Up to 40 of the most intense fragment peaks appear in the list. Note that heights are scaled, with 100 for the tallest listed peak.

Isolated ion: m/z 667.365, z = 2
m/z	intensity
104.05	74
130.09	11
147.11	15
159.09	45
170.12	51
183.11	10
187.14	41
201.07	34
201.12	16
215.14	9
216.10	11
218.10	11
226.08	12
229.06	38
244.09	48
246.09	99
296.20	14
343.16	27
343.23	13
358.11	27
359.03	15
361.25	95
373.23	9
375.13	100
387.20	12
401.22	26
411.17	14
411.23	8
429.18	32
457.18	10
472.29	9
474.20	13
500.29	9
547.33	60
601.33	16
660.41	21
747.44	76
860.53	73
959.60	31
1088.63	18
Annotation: y1 = 147.11, y2 = 361.25, y3 = 547.33, y4 = 660.41, y5 = 747.44, y6 = 860.53, y7 = 959.60, y8 = 1088.63, b2 = 246.09, b3 = 375.13, b4 = 474.20, y1-NH3 = 130.09, y2-H2O = 343.23, b2-NH3 = 229.06, b3-NH3 = 358.11, b4-NH3 = 457.18, a2 = 218.10, int IS-H2O = 183.11, int IS = 201.12, int NE-CO = 216.10, int NE-H2O = 226.08, int NE = 244.09, int NEV = 343.16, int WK(hib)-CO = 373.23, int SLW = 387.20, int WK(hib) = 401.22, int ISLW = 500.29, int SLWK(hib) = 601.33, immonium M = 104.05, immonium W = 159.09
Sequences that fit: {"MNEVISLWK(hib)K": 0.90}
Modifications: hydroxyisobutyrylation on K9
Theoretical neutral mass: 1332.7112 Da
Bonds covered: 8 of 9
Precursor neutral mass: 1332.715 Da
Order taken from the database: M1-N2

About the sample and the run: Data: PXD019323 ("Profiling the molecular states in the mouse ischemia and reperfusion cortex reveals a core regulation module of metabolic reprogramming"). The specimen is from Mus musculus. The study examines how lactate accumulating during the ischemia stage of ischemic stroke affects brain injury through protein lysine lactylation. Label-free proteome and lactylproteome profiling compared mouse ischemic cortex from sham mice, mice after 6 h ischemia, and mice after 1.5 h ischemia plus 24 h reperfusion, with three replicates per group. Digest: trypsin. Instrument: Q Exactive Plus (fragmentation by HCD).